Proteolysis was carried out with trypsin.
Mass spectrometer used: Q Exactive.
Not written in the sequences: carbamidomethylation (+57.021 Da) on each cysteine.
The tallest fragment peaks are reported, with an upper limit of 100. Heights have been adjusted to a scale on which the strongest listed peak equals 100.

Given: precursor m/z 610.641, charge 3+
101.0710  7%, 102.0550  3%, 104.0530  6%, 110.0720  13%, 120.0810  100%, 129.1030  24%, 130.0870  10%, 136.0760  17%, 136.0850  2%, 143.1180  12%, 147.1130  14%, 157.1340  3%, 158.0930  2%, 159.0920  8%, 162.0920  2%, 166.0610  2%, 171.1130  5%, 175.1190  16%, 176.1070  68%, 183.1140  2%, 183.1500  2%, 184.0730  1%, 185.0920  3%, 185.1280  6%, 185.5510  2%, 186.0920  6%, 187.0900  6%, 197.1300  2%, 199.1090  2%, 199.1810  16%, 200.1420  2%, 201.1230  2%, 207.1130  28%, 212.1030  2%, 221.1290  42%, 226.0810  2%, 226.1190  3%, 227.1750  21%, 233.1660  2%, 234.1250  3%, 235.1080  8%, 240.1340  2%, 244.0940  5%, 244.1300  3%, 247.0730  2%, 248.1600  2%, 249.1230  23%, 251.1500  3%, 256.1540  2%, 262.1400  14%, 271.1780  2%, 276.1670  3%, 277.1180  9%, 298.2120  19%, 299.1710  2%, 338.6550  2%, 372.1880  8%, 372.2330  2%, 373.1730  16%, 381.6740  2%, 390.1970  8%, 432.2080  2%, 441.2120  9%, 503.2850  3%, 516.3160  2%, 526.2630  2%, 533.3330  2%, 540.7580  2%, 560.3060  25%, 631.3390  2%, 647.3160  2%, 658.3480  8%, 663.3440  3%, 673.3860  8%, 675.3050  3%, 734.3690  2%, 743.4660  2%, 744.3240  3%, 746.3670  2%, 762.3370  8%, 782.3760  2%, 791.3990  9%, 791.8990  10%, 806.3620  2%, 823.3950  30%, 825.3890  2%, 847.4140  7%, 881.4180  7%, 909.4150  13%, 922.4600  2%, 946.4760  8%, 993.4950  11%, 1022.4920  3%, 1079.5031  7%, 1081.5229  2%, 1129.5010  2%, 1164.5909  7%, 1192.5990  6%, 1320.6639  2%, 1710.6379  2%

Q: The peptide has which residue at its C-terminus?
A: K, lysine.

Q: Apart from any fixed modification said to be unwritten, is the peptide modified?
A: No reportable modification.

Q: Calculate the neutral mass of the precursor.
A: First m/z − 1.00728, then × 3: 1828.901 Da.

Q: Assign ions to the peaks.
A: 147.11 y1; 262.14 y2; 390.20 y3; 503.29 y4; 560.31 y5; 673.39 y6; 791.40 y13²⁺; 249.12 b2; 129.10 y1-H2O; 130.09 y1-NH3; 244.13 y2-H2O; 372.19 y3-H2O; 373.17 y3-NH3; 187.09 y3-NH3²⁺; 734.37 y12-NH3²⁺; 221.13 a2; 299.17 GLQ internal; 675.31 PERYE internal; 762.34 PERYES internal; 101.07 Imm-Q; 102.06 Imm-E; 120.08 Imm-F; 136.08 Imm-Y; 791.90 y13²⁺ M+1

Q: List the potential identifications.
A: FTPERYESFIGLQDK
How sure: 95%